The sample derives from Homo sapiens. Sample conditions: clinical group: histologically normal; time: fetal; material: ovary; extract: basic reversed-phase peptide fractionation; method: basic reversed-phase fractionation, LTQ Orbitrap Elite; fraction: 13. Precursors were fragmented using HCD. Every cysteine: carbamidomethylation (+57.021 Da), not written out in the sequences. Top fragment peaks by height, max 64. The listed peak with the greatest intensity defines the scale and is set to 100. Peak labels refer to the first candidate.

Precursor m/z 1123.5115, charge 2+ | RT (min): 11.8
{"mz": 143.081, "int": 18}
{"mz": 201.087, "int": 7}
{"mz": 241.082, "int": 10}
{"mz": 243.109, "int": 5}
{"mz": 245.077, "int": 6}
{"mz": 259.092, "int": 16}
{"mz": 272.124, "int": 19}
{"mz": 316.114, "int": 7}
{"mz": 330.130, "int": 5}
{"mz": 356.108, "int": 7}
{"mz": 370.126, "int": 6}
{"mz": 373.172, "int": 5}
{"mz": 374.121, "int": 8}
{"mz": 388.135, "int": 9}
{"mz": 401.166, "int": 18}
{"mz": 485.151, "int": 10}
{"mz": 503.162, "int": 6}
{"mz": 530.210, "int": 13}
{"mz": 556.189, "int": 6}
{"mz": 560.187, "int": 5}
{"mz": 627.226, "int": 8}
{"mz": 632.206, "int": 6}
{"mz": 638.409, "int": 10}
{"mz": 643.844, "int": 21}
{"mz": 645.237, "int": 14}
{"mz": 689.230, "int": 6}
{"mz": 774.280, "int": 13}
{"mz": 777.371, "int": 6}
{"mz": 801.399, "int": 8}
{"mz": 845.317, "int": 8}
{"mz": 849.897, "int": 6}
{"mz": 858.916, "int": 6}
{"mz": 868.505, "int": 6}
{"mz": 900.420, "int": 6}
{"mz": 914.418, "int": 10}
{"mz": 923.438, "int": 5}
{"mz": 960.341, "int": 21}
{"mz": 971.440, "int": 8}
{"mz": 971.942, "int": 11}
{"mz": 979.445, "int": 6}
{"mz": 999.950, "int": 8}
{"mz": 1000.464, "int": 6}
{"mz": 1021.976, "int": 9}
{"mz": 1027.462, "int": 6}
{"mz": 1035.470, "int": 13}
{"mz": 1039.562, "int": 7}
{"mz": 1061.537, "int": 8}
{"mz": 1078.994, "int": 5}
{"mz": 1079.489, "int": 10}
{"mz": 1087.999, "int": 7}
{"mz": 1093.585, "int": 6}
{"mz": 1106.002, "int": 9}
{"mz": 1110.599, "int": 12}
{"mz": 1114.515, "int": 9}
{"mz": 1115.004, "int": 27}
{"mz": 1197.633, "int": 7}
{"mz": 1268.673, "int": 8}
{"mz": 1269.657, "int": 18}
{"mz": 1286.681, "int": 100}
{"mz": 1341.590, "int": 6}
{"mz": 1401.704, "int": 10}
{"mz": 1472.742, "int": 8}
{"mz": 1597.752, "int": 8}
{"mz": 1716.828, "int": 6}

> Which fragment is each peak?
[(777.371, "y8"), (1061.537, "y10"), (1286.681, "y12"), (643.844, "y12^2+"), (1401.704, "y13"), (1472.742, "y14"), (801.399, "y15^2+"), (1716.828, "y16"), (858.916, "y16^2+"), (923.438, "y17^2+"), (1087.999, "y20^2+"), (143.081, "b2"), (272.124, "b3"), (401.166, "b4"), (530.210, "b5"), (645.237, "b6"), (774.280, "b7"), (845.317, "b8"), (960.341, "b9"), (1341.590, "b12"), (1597.752, "b14"), (849.897, "b15^2+"), (914.418, "b16^2+"), (971.440, "b17^2+"), (999.950, "b18^2+"), (1035.470, "b19^2+"), (1078.994, "b20^2+"), (1268.673, "y12-18"), (1269.657, "y12-17"), (979.445, "y18-17^2+"), (1079.489, "y20-17^2+"), (627.226, "b6-18"), (373.172, "a4"), (1114.515, "parent-18^2+"), (1115.004, "parent-17^2+"), (201.087, "internal-AE"), (241.082, "internal-EE-18"), (243.109, "internal-NGA"), (245.077, "internal-ED"), (259.092, "internal-EE"), (316.114, "internal-DEA"), (330.130, "internal-AEE"), (356.108, "internal-EED-18"), (370.126, "internal-EEE-18"), (374.121, "internal-EED"), (388.135, "internal-EEE"), (503.162, "internal-EEED"), (638.409, "internal-PKRQK"), (971.942, "b17^2+ M+1")]

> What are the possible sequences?
1. AAEEEDEADPKRQKTENGASA [high, 99%]

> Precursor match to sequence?
Calculation gives m/z 1123.5120, hence an error of -0.5 ppm.

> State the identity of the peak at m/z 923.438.
Peak m/z 923.438 -> y17^2+: the last 17 residues (EDEADPKRQKTENGASA), charge 2+.

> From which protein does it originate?
Parathymosin (PTMS, P20962), residues 82 to 102.

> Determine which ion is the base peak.
At m/z 1286.681 the ion is y12, which denotes the last 12 residues (PKRQKTENGASA), charge 1+.